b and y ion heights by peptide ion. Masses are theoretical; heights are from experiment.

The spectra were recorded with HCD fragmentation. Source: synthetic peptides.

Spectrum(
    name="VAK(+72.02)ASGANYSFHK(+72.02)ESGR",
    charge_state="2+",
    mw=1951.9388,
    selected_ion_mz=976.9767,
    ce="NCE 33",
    peak_list={1511.687: (10000, "y13"), 371.229: (8979, "b3"), 1582.724: (7056, "y14"), 1019.490: (5396, "y8"), 1424.655: (5166, "y12"), 1296.597: (4756, "y10"), 932.458: (4207, "y7"), 785.390: (4070, "y6"), 934.463: (4009, "b9"), 1182.554: (3704, "y9"), 448.215: (3215, "y4"), 648.331: (3083, "y5"), 319.172: (2905, "y3"), 175.119: (2566, "y1"), 1367.634: (2340, "y11"), 891.924: (1642, "y15^2+"), 756.347: (1310, "y13^2+"), 927.442: (1309, "y16^2+"), 791.866: (1122, "y14^2+"), 442.266: (947, "b4"), 171.113: (848, "b2"), 232.140: (771, "y2"), 1305.622: (587, "b12"), 510.249: (528, "y8^2+"), 712.831: (525, "y12^2+"), 386.203: (333, "b8^2+")}
)

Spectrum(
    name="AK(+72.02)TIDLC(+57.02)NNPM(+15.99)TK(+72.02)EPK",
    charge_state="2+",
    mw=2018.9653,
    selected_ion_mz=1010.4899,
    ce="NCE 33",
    peak_list={272.160: (10000, "b2"), 373.208: (8892, "y3"), 918.460: (7070, "y7"), 244.166: (6924, "y2"), 147.113: (3308, "y1"), 1146.546: (2744, "y9"), 1032.503: (2302, "y8"), 674.372: (2240, "y5"), 573.324: (1788, "y4"), 601.319: (1542, "b5")}
)

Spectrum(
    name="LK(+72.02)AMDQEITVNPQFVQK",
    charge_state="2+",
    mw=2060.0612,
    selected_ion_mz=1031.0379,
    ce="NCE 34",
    peak_list={314.207: (10000, "b2"), 746.420: (9624, "y6"), 385.245: (9341, "b3"), 860.462: (4536, "y7"), 521.308: (2893, "y4"), 1060.579: (2390, "y9"), 374.240: (2004, "y3"), 275.171: (1639, "y2"), 147.113: (1381, "y1"), 601.310: (1178, "b10^2+"), 1173.663: (1096, "y10"), 959.531: (1075, "y8"), 844.422: (964, "b14^2+"), 631.312: (854, "b5"), 1302.705: (643, "y11"), 516.285: (538, "b4")}
)

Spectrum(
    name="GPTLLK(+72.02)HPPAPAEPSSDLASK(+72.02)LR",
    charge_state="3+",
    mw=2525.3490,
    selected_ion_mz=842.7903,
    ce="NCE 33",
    peak_list={1145.616: (10000, "y10"), 175.119: (6587, "y1"), 854.449: (3059, "y16^2+"), 819.472: (3054, "b7"), 1048.563: (2874, "y9"), 646.388: (2747, "y5"), 759.472: (2412, "y6"), 256.129: (2389, "b3"), 573.312: (2190, "y10^2+"), 961.531: (2064, "y8"), 1084.615: (2008, "b10"), 1381.747: (1963, "b13"), 288.203: (1748, "y2"), 575.351: (1724, "y4"), 155.081: (1390, "b2"), 1442.749: (1277, "y13"), 1274.659: (1179, "y11"), 721.878: (1152, "y13^2+"), 874.499: (1008, "y7"), 488.319: (859, "y3")}
)

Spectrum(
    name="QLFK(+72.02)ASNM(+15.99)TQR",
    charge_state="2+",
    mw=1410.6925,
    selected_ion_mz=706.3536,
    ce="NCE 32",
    peak_list={823.373: (10000, "y7"), 752.336: (4941, "y6"), 242.150: (4250, "b2"), 175.119: (4243, "y1"), 389.218: (3713, "b3"), 1170.557: (3486, "y9"), 1023.489: (3076, "y8"), 665.304: (1821, "y5"), 512.248: (1569, "y8^2+"), 404.225: (1312, "y3"), 303.178: (1185, "y2"), 376.671: (539, "y6^2+"), 551.261: (481, "y4"), 589.334: (389, "b4"), 747.404: (251, "b6"), 642.324: (234, "y10^2+"), 555.268: (227, "b9^2+"), 333.155: (217, "y5^2+"), 660.372: (212, "b5"), 1008.482: (151, "b8"), 861.446: (144, "b7"), 374.205: (63, "b6^2+"), 1283.641: (47, "y10")}
)

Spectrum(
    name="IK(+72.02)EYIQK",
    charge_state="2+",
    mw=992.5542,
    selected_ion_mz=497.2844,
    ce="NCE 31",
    peak_list={880.477: (10000, "y6"), 680.361: (9038, "y5"), 147.113: (6670, "y1"), 606.313: (6182, "b4"), 314.207: (5620, "b2"), 443.250: (5391, "b3"), 551.319: (4458, "y4"), 275.171: (3616, "y2"), 388.255: (3008, "y3"), 440.742: (1164, "y6^2+"), 424.232: (936, "b6^2+")}
)

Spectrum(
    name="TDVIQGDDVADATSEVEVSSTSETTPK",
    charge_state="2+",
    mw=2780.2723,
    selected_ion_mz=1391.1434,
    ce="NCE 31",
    peak_list={316.150: (10000, "b3"), 937.447: (6479, "y9"), 1165.558: (5547, "y11"), 244.166: (5015, "y2"), 1036.516: (4153, "y10"), 1480.701: (3135, "y14"), 429.234: (3083, "b4"), 557.293: (2998, "b5"), 1581.749: (2576, "y15"), 217.082: (2549, "b2"), 1838.850: (2308, "y18"), 729.341: (2180, "b7"), 1393.669: (2136, "y13"), 1264.627: (2032, "y12"), 1129.501: (1985, "b11"), 850.415: (1292, "y8"), 662.336: (1235, "y6"), 1652.786: (1232, "y16"), 345.213: (1206, "y3"), 763.383: (1168, "y7"), 943.437: (1122, "b9"), 844.368: (1094, "b8"), 1767.813: (983, "y17"), 147.113: (972, "y1"), 446.261: (928, "y4"), 1200.538: (679, "b12"), 1014.474: (674, "b10"), 614.314: (483, "b6"), 1340.620: (401, "y26^2+"), 575.304: (338, "y5"), 1616.729: (289, "b16"), 1745.771: (277, "b17"), 884.410: (242, "y17^2+"), 1177.030: (221, "y23^2+"), 1937.919: (208, "y19"), 969.463: (191, "y19^2+"), 1301.586: (131, "b13")}
)

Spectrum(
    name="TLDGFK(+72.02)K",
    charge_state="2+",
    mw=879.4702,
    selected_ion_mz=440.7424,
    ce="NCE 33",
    peak_list={666.346: (10000, "y5"), 347.229: (6455, "y2"), 551.319: (4536, "y4"), 215.139: (2084, "b2"), 494.297: (1110, "y3"), 779.430: (973, "y6"), 147.113: (677, "y1"), 330.166: (209, "b3")}
)

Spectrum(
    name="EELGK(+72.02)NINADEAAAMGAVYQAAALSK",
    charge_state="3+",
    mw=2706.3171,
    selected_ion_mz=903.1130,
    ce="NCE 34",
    peak_list={1078.589: (10000, "y11"), 851.462: (8105, "y8"), 950.531: (5698, "y9"), 147.113: (5400, "y1"), 678.818: (5317, "b12^2+"), 856.441: (4958, "b7"), 560.340: (4639, "y6"), 234.145: (4526, "y2"), 1021.568: (4077, "y10"), 418.266: (3887, "y4"), 1209.630: (3884, "y12"), 643.299: (3525, "b11^2+"), 489.303: (3428, "y5"), 1156.548: (3279, "b10"), 1285.591: (3203, "b11"), 688.399: (3127, "y7"), 714.336: (3074, "b13^2+"), 347.229: (3064, "y3"), 629.314: (2925, "b5"), 743.357: (2917, "b6"), 970.484: (2822, "b8"), 1041.521: (2292, "b9"), 1280.667: (2021, "y13"), 259.092: (1981, "b2"), 1356.628: (1732, "b12"), 578.778: (1519, "b10^2+"), 428.724: (1098, "b7^2+")}
)